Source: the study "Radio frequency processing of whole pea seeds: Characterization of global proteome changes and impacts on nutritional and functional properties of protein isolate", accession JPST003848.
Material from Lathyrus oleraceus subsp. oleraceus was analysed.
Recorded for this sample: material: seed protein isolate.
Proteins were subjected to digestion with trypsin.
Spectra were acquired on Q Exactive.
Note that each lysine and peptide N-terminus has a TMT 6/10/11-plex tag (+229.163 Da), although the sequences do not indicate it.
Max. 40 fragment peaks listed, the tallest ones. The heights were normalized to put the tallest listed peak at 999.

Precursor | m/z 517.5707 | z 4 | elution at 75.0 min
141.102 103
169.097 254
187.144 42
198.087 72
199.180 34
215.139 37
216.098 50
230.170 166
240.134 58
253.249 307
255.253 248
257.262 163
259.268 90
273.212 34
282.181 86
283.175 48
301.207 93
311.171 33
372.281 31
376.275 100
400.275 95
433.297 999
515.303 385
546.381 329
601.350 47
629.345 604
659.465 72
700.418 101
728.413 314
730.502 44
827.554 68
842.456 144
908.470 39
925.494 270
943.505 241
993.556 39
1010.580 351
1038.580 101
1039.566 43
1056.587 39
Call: AVDNVNTIIAPALIGK
Confidence: confident, 99%
Mods: only the fixed ones
Chemical formula: C88[13C]8H165N21[15N]2O26
Theoretical neutral mass: 2066.2505 Da
Mass error: +1.5 ppm
Explained intensity: 79%
Backbone bonds with an ion: 14 of 15
Protein match: phosphopyruvate hydratase (KIW84_031434, A0A9D4XT24)
Organism: Pisum sativum
Order not shown by the fragments: I9-A10
Peaks accounted for:
141.10  int AP-CO
169.10  int AP
187.14  int TI-CO
198.09  int NT-H2O
215.14  int TI
216.10  int NT
230.17  cleaved tag
240.13  int APA
273.21  a1
282.18  int IAP
301.21  b1
372.28  a2
376.28  y1
400.28  b2
433.30  y2
515.30  b3
546.38  y3
601.35  a4
629.35  b4
659.47  y4
700.42  a5
728.41  b5
730.50  y5
827.55  y6
842.46  b6
925.49  b7-H2O
943.51  b7
1038.58  b8-H2O
1039.57  b8-NH3
1056.59  b8